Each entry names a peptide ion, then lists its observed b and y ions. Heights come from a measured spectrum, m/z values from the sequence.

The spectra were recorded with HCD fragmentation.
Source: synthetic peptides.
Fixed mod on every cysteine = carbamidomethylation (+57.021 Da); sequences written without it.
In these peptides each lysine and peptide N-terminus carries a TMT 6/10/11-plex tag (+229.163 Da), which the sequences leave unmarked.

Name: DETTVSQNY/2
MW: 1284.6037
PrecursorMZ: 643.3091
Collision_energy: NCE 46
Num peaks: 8
182.0812 160 y1
296.1241 40 y2
345.1971 490 b1
474.2397 679 b2
575.2874 819 b3
676.3351 999 b4
775.4035 170 b5
862.4355 60 b6

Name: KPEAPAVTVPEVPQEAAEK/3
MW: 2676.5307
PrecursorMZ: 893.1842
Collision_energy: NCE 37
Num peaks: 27
294.2177 39 b1++
376.2757 315 y1
407.2654 210 b3++
442.7839 237 b4++
491.3103 131 b5++
501.2769 237 y7++
505.3183 210 y2
526.8289 776 b6++
550.8111 26 y8++
576.3555 999 y3
587.4281 381 b1
626.8869 828 b8++
647.3926 237 y4
663.8588 13 y10++
676.4211 118 b9++
776.4351 145 y5
789.4688 26 b11++
813.5234 66 b3
884.5605 118 b4
904.4937 39 y6
1001.5465 500 y7
1052.6505 39 b6
1100.6149 26 y8
1151.7189 53 b7
1252.7666 53 b8
1326.7102 131 y10
1351.8350 39 b9

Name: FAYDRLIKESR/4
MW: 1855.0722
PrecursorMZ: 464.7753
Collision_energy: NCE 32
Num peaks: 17
175.1190 409 y1
262.1510 500 y2
374.7294 91 y4++
377.2386 91 b1
377.5784 409 y7+++
431.2714 227 y5++
441.7372 136 b5++
448.2757 272 b2
487.8134 409 y6++
489.3026 136 b8+++
493.9542 45 y10+++
532.3168 999 b9+++
561.3275 318 b10+++
565.8640 45 y7++
611.3391 136 b3
726.3660 363 b4
740.4277 45 y10++

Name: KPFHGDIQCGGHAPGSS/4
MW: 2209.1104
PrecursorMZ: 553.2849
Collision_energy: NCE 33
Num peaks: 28
106.0499 210 y1
193.0819 100 y2
294.2177 40 b1++
323.5409 60 b4+++
342.5481 40 b5+++
347.1561 320 y4
380.8904 999 b6+++
416.2783 110 b3++
418.1932 70 y5
418.5851 150 b7+++
461.2713 260 b8+++
484.8077 150 b4++
513.3185 30 b5++
570.8319 999 b6++
587.4281 60 b1
598.3154 480 b12+++
612.2736 30 y7
621.9944 270 b13+++
627.3740 350 b7++
654.3454 30 b14+++
669.2951 70 y8
673.3525 130 b15+++
691.4033 160 b8++
702.3632 40 b16+++
799.9293 40 b10++
828.4401 200 b11++
896.9695 20 b12++
957.3843 20 y10

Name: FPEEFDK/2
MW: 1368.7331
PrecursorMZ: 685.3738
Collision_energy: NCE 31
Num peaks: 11
376.2757 280 y1
377.2386 519 b1
491.3027 60 y2
497.2581 30 y6++
603.3340 90 b3
638.3711 120 y3
732.3766 60 b4
767.4137 110 y4
879.4450 20 b5
896.4563 50 y5
993.5090 999 y6

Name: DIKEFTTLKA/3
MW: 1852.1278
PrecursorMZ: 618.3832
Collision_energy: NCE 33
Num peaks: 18
345.1971 675 b1
408.2732 243 b3++
447.3128 486 y2
458.2812 243 b2
472.7945 999 b4++
546.3287 567 b5++
560.3969 594 y3
596.8525 540 b6++
647.3764 486 b7++
661.4446 459 y4
698.4342 243 y8++
703.9184 351 b8++
754.9763 648 y9++
762.4922 459 y5
909.5607 324 y6
944.5817 81 b4
1038.6033 162 y7
1091.6501 54 b5

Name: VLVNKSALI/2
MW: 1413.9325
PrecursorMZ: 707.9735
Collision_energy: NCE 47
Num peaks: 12
245.1860 20 y2
329.2386 999 b1
442.3227 839 b2
506.8496 90 b5++
541.3911 310 b3
550.3656 130 b6++
585.8842 60 b7++
655.4340 160 b4
760.5130 60 y5
874.5559 60 y6
973.6243 50 y7
1086.7084 20 y8

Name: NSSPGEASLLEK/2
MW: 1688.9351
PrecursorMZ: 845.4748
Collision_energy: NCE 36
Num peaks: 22
344.2131 440 b1
376.2757 769 y1
431.2452 509 b2
505.3183 480 y2
518.2772 999 b3
586.8398 70 y9++
618.4024 420 y3
672.3514 70 b5
731.4865 180 y4
801.3940 390 b6
818.5185 300 y5
872.4312 260 b7
889.5556 350 y6
959.4631 260 b8
1018.5982 80 y7
1072.5472 300 b9
1075.6196 100 y8
1172.6724 829 y9
1185.6312 200 b10
1259.7045 170 y10
1314.6738 210 b11
1346.7365 190 y11

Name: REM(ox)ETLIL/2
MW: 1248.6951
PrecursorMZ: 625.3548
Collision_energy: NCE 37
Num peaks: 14
132.1019 141 y1
245.1860 310 y2
358.2700 14 y3
386.2713 42 b1
396.1996 183 b4++
446.7234 788 b5++
503.2655 999 b6++
515.3139 42 b2
559.8075 324 b7++
791.3919 28 b4
864.4383 28 y7
892.4396 127 b5
1005.5236 225 b6
1118.6077 14 b7

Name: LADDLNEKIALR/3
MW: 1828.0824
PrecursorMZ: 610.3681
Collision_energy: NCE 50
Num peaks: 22
175.1190 779 y1
288.2030 80 y2
343.2543 360 b1
359.2401 130 y3
414.2914 180 b2
415.2947 50 y5++
472.3242 100 y4
479.8160 10 y6++
529.3184 450 b3
593.3795 30 y8++
644.3453 999 b4
650.8929 10 y9++
679.3900 60 b8++
757.4293 140 b5
829.5821 30 y5
871.4723 140 b6
958.6247 20 y6
1000.5148 130 b7
1072.6676 30 y7
1185.7517 20 y8
1300.7786 10 y9
1486.8427 10 y11

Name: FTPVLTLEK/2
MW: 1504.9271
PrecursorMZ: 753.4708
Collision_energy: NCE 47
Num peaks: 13
376.2757 450 y1
377.2386 999 b1
478.2863 470 b2
505.3183 210 y2
575.3391 20 b3
618.4024 140 y3
674.4075 160 b4
719.4501 140 y4
787.4915 70 b5
832.5341 80 y5
888.5392 40 b6
931.6025 20 y6
1028.6553 50 y7